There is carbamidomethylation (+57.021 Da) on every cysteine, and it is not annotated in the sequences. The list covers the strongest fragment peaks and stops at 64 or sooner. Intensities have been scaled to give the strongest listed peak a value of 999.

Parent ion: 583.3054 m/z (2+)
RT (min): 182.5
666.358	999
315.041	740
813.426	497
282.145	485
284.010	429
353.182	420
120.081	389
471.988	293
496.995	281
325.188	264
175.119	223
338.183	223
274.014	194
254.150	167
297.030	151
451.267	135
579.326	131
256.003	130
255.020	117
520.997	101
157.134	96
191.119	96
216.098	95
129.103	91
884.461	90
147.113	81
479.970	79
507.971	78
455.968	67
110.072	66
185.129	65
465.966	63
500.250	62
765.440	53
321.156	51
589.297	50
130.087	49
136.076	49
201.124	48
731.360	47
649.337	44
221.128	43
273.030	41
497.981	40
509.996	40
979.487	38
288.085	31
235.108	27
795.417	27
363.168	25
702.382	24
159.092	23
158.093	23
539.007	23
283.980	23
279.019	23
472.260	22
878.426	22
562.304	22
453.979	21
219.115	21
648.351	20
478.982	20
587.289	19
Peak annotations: 175.119 [y1], 338.183 [y2], 451.267 [y3], 579.326 [y4], 666.358 [y5], 813.426 [y6], 884.461 [y7], 282.145 [b3], 353.182 [b4], 500.250 [b5], 587.289 [b6], 158.093 [y1-NH3], 321.156 [y2-NH3], 562.304 [y4-NH3], 648.351 [y5-H2O], 649.337 [y5-NH3], 795.417 [y6-H2O], 254.150 [a3], 325.188 [a4], 472.260 [a5], 157.134 [LA-CO internal], 185.129 [LA internal], 191.119 [AF-CO internal], 216.098 [SQ internal], 219.115 [AF internal], 235.108 [FS internal], 363.168 [FSQ internal], 120.081 [immonium F], 136.076 [immonium Y]
Possible sequences:
  [-17.0265]-QGLAFSQIYR: very strong
Monoisotopic mass: 1164.5928 Da | Error: +3.0 ppm | Intensity explained: 57% | Bond coverage: 7 of 9 | Organism: Homo sapiens | Precursor neutral mass: 1164.596 Da | Stretches of unproven order: Q1-L3

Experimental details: The sample originates from Homo sapiens. Sample conditions: strain: HEK293T; material: cells; method: Q Exactive, data-dependent MS/MS. Cleavage enzyme: trypsin. The method of fragmentation was HCD.